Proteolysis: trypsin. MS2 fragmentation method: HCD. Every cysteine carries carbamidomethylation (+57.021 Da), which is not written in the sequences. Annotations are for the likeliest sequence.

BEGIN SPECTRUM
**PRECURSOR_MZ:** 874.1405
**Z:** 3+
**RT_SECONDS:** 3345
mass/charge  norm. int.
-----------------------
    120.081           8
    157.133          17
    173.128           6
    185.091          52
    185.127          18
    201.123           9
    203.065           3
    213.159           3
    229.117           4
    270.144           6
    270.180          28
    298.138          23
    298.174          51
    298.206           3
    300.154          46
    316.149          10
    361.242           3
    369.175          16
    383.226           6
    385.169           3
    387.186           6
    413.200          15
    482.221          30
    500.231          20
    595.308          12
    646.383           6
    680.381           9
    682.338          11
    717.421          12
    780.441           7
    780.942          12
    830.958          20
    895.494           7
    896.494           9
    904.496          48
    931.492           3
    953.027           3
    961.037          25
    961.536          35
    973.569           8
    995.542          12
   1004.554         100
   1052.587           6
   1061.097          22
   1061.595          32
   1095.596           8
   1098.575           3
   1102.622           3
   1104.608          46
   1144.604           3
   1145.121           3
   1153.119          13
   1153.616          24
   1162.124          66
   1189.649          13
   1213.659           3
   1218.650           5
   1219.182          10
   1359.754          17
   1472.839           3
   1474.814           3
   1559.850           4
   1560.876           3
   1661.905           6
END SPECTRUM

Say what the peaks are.
361.242 = y3 +TLK | 646.383 = y5 +RE | 717.421 = y6 +A | 973.569 = y8 +QK | 1102.622 = y9 +E | 1189.649 = y10 +S | 1359.754 = y12 +GL | 680.381 = y12(2+) | 1472.839 = y13 +L | 1559.850 = y14 +S | 780.441 = y14(2+) | 830.958 = y15(2+) +T | 904.496 = y16(2+) +F | 961.037 = y17(2+) +L | 1004.554 = y18(2+) +S | 1061.097 = y19(2+) +L | 1104.608 = y20(2+) +S | 1162.124 = y21(2+) +D | 1218.650 = y22(2+) +L | 185.091 = b2 +[Acetyl]-AA | 298.174 = b3 +L | 413.200 = b4 +D | 500.231 = b5 +S | 895.494 = y16-18(2+) | 995.542 = y18-18(2+) | 1052.587 = y19-17(2+) | 1095.596 = y20-18(2+) | 1153.119 = y21-18(2+) | 1153.616 = y21-17(2+) | 482.221 = b5-18 | 595.308 = b6-18 | 682.338 = b7-18 | 270.180 = a3 | 157.133 = int. AL-28 | 173.128 = int. SL-28 | 185.127 = int. AL | 201.123 = int. SL | 203.065 = int. DS | 229.117 = int. LD | 298.138 = int. LDS-18 | 300.154 = int. ALD | 316.149 = int. LDS | 387.186 = int. ALDS | 120.081 = imm F | 780.942 = y14(2+) iso1 | 961.536 = y17(2+) iso1 | 1061.595 = y19(2+) iso1

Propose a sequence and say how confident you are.
[Acetyl]-AALDSLSLFTSLGLSEQKARETLK - 0.99

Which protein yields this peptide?
Glutamine--tRNA ligase (QARS1, P47897), residues 2 to 25.

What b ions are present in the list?
b2, b3, b4 and b5.

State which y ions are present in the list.
y3, y5, y6, y8, y9, y10, y12, y13, y14, y15, y16, y17, y18, y19, y20, y21 and y22.